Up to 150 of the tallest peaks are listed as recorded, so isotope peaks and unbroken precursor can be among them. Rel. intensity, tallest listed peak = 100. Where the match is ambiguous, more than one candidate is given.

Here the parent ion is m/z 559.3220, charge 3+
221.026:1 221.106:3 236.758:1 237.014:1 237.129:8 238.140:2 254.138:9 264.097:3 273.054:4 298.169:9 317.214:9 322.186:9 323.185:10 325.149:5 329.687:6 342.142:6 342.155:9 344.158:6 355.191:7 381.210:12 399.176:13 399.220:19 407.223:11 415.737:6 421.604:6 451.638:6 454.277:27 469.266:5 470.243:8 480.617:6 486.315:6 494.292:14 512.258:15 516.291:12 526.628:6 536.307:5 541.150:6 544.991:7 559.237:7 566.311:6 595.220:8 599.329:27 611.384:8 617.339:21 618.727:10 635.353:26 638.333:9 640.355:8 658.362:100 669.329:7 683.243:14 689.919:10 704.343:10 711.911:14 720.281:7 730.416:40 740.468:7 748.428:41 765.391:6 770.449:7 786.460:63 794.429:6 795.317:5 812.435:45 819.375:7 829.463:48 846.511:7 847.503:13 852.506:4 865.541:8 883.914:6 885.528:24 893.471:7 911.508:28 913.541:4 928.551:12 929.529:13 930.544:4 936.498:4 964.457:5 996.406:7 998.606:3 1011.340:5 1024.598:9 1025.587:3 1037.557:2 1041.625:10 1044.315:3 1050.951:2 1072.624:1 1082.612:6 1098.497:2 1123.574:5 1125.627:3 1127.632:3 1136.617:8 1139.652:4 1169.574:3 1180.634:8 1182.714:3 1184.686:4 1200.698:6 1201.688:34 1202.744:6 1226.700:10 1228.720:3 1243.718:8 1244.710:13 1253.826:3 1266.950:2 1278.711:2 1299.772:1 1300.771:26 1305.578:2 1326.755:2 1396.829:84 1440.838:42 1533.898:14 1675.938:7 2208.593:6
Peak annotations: 317.214 y3; 329.687 y6^2; 342.155 int GFH; 399.176 int GFHG; 454.277 y4; 480.617 y13^3; 516.291 b5-H2O; 617.339 b6-H2O; 635.353 b6; 658.362 y6; 711.911 y13-NH3^2; 730.416 b7-H2O; 748.428 b7; 812.435 y7-NH3; 829.463 y7; 847.503 b8; 911.508 y8-NH3; 928.551 y8; 1024.598 y9-NH3; 1041.625 y9; 1125.627 y10-NH3; 1226.700 y11-NH3; 1243.718 y11
Peptide call: VHPVTTLVK[Carbamyl]GFHGIK 0.90
Mods: carbamylation on K9
Calculated monoisotopic mass: 1674.9570 Da
Explained intensity: 37%
Bond coverage: 8 of 14
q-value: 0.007
Protein's organism: Mus musculus
Order not fixed by the main ion series: V1-H2, P3-V4, G10-F11, G13-K15

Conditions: Source species: Mus musculus. Sample conditions: material: sperm from caudal epididymis; time: 8 weeks old; multiplexed genotypes: Tmem232 knockout and wild type. Protease for the digest: trypsin. MS/MS acquired on timsTOF Pro. Fragments with a clear isotope pattern were recalculated as singly charged ions.